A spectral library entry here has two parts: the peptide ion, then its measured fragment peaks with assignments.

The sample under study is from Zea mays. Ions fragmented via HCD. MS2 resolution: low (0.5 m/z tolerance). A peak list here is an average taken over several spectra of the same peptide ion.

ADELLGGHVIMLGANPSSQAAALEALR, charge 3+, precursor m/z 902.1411
129.28 19
136.01 16
157.13 14
159.09 15
169.15 10 b2-H2O
175.15 23 y1
185.18 32
187.14 17 b2
201.15 11
213.25 11
243.20 10
244.21 10
245.17 9
246.13 9
254.11 9
272.21 8
274.16 9
282.19 9
284.23 11
288.27 11 y2
300.23 10
316.16 17 b3
329.29 9
356.27 9
358.24 10
359.26 22 y3
390.23 12
400.29 12
429.26 15 b4
464.32 10
470.40 9 y4-H2O
471.30 12
488.34 24 y4
497.37 8
504.35 9
506.50 9
527.30 10
542.36 10 b5
568.54 9
595.41 8
601.50 25 y5
602.43 11 y5 isotope
607.54 42 y12(2+)
610.39 19
672.51 49 y6
673.56 14 y6 isotope
708.58 12
743.57 81 y7
744.58 20 y7 isotope
765.51 16 a8
793.49 25 b8
794.56 9 b8 isotope
796.48 18
814.62 67 y8
815.59 23 y8 isotope
821.56 9
836.52 11
864.49 13
865.74 8
892.56 50 b9
893.51 17 b9 isotope
894.56 8
925.53 13
926.51 9
934.78 9
942.60 30 y9
943.64 12 y9 isotope
950.57 11
1005.62 44 b10
1006.60 16 b10 isotope
1029.66 54 y10
1030.64 21 y10 isotope
1039.59 17
1116.67 36 y11
1117.74 15 y11 isotope
1125.83 8
1136.69 40 b11
1137.62 23 b11 isotope
1154.51 23
1155.54 10
1159.67 23
1160.68 41
1161.70 13
1195.77 11
1213.71 100 y12
1214.72 40 y12 isotope
1249.78 28 b12
1250.76 16 b12 isotope
1306.78 15 b13
1316.73 9
1317.64 29
1318.65 10
1327.80 15 y13
1328.80 9 y13 isotope
1377.81 19 b14
1378.79 14 b14 isotope
1455.91 12 y15
1491.87 30 b15
1492.88 22 b15 isotope
1590.68 15
P(correct): 99%

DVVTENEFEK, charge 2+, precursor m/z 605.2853
130.14 7 y1-NH3
183.04 6
187.05 100 a2
226.07 7
227.05 4
244.02 8
262.05 13
277.10 5
356.16 4
449.05 4
486.23 5
503.23 11
593.28 6
603.21 5
621.17 5
658.23 8 b6
659.30 5
666.24 14 y5
795.35 16 y6
796.20 5 y6 isotope
878.40 3 y7-H2O
884.47 7
896.35 45 y7
897.30 21 y7 isotope
906.26 3
952.38 6
995.41 27 y8
996.37 18 y8 isotope
P(correct): 99%

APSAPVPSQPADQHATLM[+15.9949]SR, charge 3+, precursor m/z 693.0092
141.22 15 a2
157.15 3 y1-H2O
167.11 10
169.16 29 b2
175.17 3 y1
185.14 7
187.16 3
197.15 7
220.16 4
238.16 28 b3-H2O
239.11 3
256.20 26 b3
262.24 3 y2
268.21 4
281.23 5
284.20 5
285.23 3
286.18 3
295.21 16
299.25 8 a4
309.24 12 b4-H2O
313.18 11
327.28 13 b4
328.25 3
346.16 6
353.30 3
381.28 3
409.29 5 y3
410.31 3
412.24 3
424.39 4 b5
432.31 3
433.32 3
434.32 4
439.57 3
452.34 4
471.50 6
480.38 3
481.35 4
495.39 3 a6
505.37 3
509.41 3
519.06 8
522.42 4 y4
523.37 6 b6
547.41 4
559.44 5
576.49 5
577.44 9
578.49 29
590.01 10
596.36 8
613.51 3
622.01 30 y11(2+)
623.29 13 y5
630.47 8
631.53 3
644.76 3
645.51 6
650.40 4
675.56 4
676.72 6
677.57 14
678.48 3
695.49 3
729.64 7 y13(2+)
737.35 5
746.16 30
747.11 5
767.66 15
769.13 14 y14-H2O(2+)
770.07 5
778.13 100 y14(2+)
779.08 15
814.49 4 y7-NH3
815.48 3 y7-NH3 isotope
827.70 6 y15(2+)
831.55 7 y7
832.54 3 y7 isotope
835.51 3 b9
844.21 6
876.19 17 y16(2+)
877.14 5
879.67 3
895.61 7
896.62 3
932.51 4 b10
959.56 9 y8
960.57 4 y8 isotope
1010.60 3
1074.58 4 y9
1178.69 23
1179.66 9
1242.67 30 y11
1243.67 14 y11 isotope
1244.69 5
1490.82 6
1491.78 3
1554.85 7 y14
1555.85 3
P(correct): 99%